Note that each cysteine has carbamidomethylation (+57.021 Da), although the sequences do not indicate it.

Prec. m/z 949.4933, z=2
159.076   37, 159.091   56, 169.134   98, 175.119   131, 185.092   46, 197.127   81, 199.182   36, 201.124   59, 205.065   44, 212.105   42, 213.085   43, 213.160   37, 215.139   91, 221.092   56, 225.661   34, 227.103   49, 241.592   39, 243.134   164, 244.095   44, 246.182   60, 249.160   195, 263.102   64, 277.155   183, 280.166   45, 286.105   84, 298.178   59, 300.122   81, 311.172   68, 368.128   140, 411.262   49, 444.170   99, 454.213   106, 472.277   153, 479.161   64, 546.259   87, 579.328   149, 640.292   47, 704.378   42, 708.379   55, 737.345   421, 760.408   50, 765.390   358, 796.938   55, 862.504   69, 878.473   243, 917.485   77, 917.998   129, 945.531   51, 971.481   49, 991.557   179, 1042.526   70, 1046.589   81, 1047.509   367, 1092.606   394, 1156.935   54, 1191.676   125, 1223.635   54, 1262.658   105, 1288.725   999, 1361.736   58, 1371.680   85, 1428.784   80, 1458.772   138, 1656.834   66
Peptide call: LEYGM[Oxidation]PVTLIGESVFAR - 0.99
Modified residues: oxidation on M5
Molecular formula: C86H136N20O26S
Calculated monoisotopic mass: 1896.9655 Da
Precursor neutral mass: 1896.972 Da
Cleavage: one end was not made by the enzyme
Order taken from the database: L1-E2, Y3-M5, G11-E12, S13-A16
Peaks accounted for: y1+ 175.12, a2+ 215.14, b2+ 243.13, int. PVT-H2O 280.17, int. PVT 298.18, int. YGM[Oxidation] 368.13, int. PVTL 411.26, b5-CH4SO+ 546.26, y5+ 579.33, y7+ 765.39, y8+ 878.47, y9+ 991.56, y10+ 1092.61, y11+ 1191.68, y12+ 1288.73, y14-CH4SO+ 1428.78

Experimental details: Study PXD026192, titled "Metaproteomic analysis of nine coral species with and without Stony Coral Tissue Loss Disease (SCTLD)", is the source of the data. Recorded for this sample: organism: Pseudodiploria clivosa; material: coral nubbin (tissue with skeleton). Enzyme: trypsin. The peptides were measured on Orbitrap Fusion Lumos.